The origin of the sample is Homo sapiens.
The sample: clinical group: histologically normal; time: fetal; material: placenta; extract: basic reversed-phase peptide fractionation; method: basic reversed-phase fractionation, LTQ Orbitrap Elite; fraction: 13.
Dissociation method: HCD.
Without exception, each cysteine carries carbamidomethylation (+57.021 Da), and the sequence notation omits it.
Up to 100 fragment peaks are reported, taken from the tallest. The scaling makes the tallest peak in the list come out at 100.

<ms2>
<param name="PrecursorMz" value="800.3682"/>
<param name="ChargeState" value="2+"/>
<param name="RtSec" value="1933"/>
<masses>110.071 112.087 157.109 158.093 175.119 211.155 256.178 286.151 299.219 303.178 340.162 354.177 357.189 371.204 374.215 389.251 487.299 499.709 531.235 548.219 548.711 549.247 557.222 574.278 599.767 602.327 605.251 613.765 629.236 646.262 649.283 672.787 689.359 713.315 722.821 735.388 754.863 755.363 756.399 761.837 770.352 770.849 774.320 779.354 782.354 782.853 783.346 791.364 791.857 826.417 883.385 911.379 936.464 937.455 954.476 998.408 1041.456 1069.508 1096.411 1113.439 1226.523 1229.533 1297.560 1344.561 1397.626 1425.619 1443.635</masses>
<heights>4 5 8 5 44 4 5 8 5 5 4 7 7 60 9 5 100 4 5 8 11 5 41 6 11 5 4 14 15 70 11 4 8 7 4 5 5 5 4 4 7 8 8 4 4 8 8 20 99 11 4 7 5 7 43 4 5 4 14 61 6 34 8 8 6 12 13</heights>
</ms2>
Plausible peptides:
1. RVDCDQHSDIAQR | 99%
Modified residues: only the fixed ones
Monoisotopic mass: 1598.7220 Da
Error: -0.1 ppm
Explained intensity: 88%
Protein match: Endoplasmic reticulum resident protein 44 (ERP44, Q9BS26)
Protein positions: 89-101
Stretches of unproven order: none
Ion assignments: 487.299 = y4 | 791.857 = parent-NH3 2+ | 646.262 = b5 | 1113.439 = b9 | 371.204 = b3 | 175.119 = y1 | 954.476 = y8 | 557.222 = b9 2+ | 1229.533 = y10 | 791.364 = parent-H2O 2+ | 629.236 = b5-NH3 | 1096.411 = b9-NH3 | 613.765 = b10 2+ | 1443.635 = y12 | 1425.619 = b12 | 826.417 = y7 | 548.711 = b9-NH3 2+ | 649.283 = b11 2+ | 374.215 = y3 | 689.359 = y6 | 286.151 = y2-NH3 | 774.320 = b6 | 1344.561 = y11 | 1297.560 = b11 | 157.109 = y1-H2O | 548.219 = b9-H2O 2+ | 354.177 = b3-NH3 | 713.315 = b12 2+ | 357.189 = y3-NH3 | 937.455 = y8-NH3 | 911.379 = b7 | 1397.626 = a12 | 1226.523 = b10 | 112.087 = immonium R-NH3 | 602.327 = y5 | 531.235 = b4 | 256.178 = b2 | 303.178 = y2 | 936.464 = y8-H2O | 158.093 = y1-NH3 | 883.385 = a7 | 1069.508 = y9 | 998.408 = b8 | 605.251 = b10-NH3 2+ | 110.071 = immonium H | 499.709 = b8 2+ | 672.787 = y11 2+